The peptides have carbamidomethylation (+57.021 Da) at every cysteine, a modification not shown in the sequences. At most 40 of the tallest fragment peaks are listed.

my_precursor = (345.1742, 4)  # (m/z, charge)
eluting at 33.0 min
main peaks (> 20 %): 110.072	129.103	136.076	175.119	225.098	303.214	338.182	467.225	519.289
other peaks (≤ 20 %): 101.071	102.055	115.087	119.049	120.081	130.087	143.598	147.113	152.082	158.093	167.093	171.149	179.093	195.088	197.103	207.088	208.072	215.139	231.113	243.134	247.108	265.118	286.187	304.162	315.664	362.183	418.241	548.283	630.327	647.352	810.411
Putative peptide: TSHIEYQTDKR, confident
Mods: none
Calculated mass: 1376.6684 Da
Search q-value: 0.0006
Protein match: Elongation factor Tu (tuf, P64028)
Organism: Staphylococcus aureus
Precursor neutral mass: 1376.668 Da
Stretches of unproven order: T1-E5
Fragment ions: 101.071 Q immonium | 102.055 E immonium | 110.072 H immonium | 136.076 Y immonium | 143.598 y2-17(2+) | 158.093 y1-17 | 175.119 y1 | 197.103 int. SH-28 | 207.088 int. SH-18 | 215.139 int. IE-28 | 225.098 int. SH | 243.134 int. IE | 286.187 y2-17 | 303.214 y2 | 315.664 y5-17(2+) | 338.182 int. SHI | 418.241 y3 | 467.225 int. SHIE | 519.289 y4 | 630.327 y5-17 | 647.352 y5 | 810.411 y6

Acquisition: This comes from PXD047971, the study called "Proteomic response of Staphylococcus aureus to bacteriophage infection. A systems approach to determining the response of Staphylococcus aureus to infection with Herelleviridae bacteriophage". The origin of the sample is Staphylococcus aureus. Sample conditions: strain: SA191REV (sequence type 239); material: cells; medium: LB. Proteins were cut into peptides with trypsin. Run on Q Exactive HF.